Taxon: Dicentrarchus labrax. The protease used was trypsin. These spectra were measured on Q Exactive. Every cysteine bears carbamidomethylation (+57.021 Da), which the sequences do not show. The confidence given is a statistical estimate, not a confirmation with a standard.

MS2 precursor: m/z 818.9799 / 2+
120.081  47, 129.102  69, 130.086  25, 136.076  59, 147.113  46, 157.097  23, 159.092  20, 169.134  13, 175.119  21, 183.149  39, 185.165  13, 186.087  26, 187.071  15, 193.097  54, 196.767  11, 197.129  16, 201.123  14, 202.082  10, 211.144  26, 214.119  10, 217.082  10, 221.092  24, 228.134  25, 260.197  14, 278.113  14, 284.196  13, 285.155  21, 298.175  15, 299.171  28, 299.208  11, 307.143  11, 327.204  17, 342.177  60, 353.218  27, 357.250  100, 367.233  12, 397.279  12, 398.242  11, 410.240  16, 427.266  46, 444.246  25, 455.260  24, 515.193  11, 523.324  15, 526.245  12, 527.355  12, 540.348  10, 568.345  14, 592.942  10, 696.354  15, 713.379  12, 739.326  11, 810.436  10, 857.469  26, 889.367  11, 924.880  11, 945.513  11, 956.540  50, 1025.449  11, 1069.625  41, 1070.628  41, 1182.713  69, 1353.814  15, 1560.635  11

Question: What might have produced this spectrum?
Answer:
1. GVQGIIIVNSEGIPIK: 90%

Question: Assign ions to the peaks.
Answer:
y1 147.11
y2 260.20
y3 357.25
y5 527.36
y8 857.47
y9 956.54
y10 1069.63
y11 1182.71
b2 157.10
b3 285.16
b4 342.18
b5 455.26
b6 568.35
y1-NH3 130.09
a2 129.10
a5 427.27
a6 540.35
int(GII) 284.20
int(QGI) 299.17
int(IVN) 327.20
int(GIII) 397.28
int(VQGI) 398.24
y10 M+1 1070.63